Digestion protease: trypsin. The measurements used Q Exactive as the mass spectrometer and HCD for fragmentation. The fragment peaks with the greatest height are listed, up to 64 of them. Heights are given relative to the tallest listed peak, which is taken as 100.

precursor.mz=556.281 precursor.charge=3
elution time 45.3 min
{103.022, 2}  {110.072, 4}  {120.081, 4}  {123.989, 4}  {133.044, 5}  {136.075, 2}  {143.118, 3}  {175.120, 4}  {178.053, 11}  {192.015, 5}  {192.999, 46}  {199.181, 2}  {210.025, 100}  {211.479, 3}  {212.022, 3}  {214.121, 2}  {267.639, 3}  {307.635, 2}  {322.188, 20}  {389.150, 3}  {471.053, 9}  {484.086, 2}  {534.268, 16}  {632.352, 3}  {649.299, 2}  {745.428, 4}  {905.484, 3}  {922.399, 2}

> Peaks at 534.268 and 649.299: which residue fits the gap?
Spacing 115.031 -> aspartate (D), residue mass 115.027.

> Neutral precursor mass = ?
Applying (m/z − 1.00728) × 3 yields 1665.821 Da.

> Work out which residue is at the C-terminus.
R, that is, arginine.

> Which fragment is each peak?
175.120 y1 +R; 322.188 y2 +F; 534.268 y4 +PD; 267.639 y4++; 649.299 y5 +D; 922.399 y7 +C(+57.02)I; 632.352 b6; 745.428 b7 +L; 905.484 b8 +C(+57.02); 143.118 a2; 389.150 C(+57.02)ID internal; 110.072 immonium H; 120.081 immonium F; 133.044 immonium C(cam)

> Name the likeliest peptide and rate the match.
VAQHPVLC(+57.02)IDPDFR [99%]

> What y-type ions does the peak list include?
y1, y2, y4, y5 and y7.